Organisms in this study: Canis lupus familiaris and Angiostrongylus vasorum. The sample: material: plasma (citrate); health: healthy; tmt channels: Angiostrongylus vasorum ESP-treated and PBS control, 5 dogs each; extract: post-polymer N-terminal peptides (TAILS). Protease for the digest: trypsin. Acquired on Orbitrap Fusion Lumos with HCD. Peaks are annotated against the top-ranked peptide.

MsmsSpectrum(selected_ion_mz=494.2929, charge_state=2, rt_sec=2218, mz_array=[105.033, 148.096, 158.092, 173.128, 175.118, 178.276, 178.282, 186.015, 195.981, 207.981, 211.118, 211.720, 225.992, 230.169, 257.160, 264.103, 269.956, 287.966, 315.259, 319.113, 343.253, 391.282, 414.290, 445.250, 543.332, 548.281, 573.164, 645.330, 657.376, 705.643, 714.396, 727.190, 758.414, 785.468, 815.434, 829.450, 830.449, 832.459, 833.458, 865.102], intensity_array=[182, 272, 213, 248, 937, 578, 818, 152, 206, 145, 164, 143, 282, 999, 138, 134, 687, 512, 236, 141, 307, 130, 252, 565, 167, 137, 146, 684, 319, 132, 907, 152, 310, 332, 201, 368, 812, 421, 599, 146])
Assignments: whole tag (230.17) | y1 (175.12) | b6 (714.40) | y7 (645.33) | y5 (445.25) | b5 (657.38) | b1 (343.25) | b2 (414.29) | a1 (315.26) | y1-NH3 (158.09) | b3 (543.33) | y2-NH3 (257.16)
Assignment: [TMT6plex]-IAEGGGVR, 99%
Modified residues: a TMT 6/10/11-plex tag on the N-terminus
Elemental formula: C39[13C]4H75N12[15N]O13
Theoretical neutral mass: 986.5712 Da
Precursor mass error: +0.1 ppm
Explained intensity: 40%
Bonds covered: 6 of 7
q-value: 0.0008
Order taken from the database: none